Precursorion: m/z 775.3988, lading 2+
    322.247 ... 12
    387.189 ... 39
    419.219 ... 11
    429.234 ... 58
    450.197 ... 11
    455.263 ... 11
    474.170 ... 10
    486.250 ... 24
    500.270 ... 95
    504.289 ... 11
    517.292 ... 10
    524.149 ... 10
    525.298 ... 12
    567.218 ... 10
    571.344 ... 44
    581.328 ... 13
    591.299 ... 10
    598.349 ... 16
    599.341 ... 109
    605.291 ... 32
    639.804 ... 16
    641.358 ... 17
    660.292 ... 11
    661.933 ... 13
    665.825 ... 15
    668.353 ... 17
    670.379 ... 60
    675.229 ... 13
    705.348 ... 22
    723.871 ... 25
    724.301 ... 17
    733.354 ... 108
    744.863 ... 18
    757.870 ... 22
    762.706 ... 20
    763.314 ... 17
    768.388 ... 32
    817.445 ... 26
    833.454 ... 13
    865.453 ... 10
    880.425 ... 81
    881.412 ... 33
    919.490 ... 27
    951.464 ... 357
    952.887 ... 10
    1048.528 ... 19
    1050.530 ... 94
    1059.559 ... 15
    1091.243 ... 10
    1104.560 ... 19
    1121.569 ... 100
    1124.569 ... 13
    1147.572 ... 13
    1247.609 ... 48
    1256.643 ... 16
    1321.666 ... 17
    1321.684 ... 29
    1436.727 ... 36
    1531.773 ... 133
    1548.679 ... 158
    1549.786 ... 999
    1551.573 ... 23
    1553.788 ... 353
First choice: IDK[+72.0211]AVAFQNSQTR (0.75); alternatively something else (0.25)
Neutral mass: 1548.783 Da
Fragment ions:
387.189 DK[+72.0211]A internal
429.234 b3
500.270 b4
571.344 a5
581.328 b5-H2O
599.341 b5
605.291 y5
670.379 b6
733.354 y6
817.445 b7
880.425 y7
951.464 y8
1050.530 y9
1059.559 b9
1121.569 y10
1256.643 b11-H2O
1321.684 y11
1436.727 y12
1549.786 p

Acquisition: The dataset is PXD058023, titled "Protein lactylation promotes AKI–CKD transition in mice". Sample source (organism): Mus musculus. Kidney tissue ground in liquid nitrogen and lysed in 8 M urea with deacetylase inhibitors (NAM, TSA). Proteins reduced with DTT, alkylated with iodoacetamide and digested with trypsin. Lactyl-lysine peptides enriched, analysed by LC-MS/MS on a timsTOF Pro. Sample conditions: material: kidney. Protease used: trypsin. Instrument of acquisition: timsTOF Pro. The software merged each recognised isotope cluster into one peak at charge 1.